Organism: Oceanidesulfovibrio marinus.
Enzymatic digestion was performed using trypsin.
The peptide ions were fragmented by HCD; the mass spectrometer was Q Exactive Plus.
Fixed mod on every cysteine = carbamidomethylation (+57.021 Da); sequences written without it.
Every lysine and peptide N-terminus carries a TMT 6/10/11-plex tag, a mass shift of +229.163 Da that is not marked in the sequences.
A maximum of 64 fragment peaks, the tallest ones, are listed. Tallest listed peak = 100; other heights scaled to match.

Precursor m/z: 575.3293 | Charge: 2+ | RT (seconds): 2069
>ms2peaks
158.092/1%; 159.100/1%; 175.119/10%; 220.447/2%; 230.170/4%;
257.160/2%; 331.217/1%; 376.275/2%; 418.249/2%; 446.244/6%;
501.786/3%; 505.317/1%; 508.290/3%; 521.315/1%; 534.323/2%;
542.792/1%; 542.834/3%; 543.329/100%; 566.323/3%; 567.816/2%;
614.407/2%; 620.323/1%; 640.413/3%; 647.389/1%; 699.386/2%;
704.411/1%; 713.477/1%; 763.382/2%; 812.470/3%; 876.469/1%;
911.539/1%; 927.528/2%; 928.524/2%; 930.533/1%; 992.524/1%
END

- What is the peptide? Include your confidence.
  {"TDLM(+15.99)GLVR": "99%"}

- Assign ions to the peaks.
  158.092: y1-17
175.119: y1
230.170: tag ion
257.160: y2-17
331.217: b1
418.249: a2
446.244: b2
543.329: precursor-64^2+
566.323: precursor-18^2+
640.413: y6-64
699.386: b5-64
704.411: y6
763.382: b5
812.470: b6-64
876.469: b6
911.539: b7-64

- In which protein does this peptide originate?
  Adenylyl-sulfate reductase subunit alpha (DQK91_00230, A0A6P1ZPA3), residues 95 to 102.

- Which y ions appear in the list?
  y1 and y6.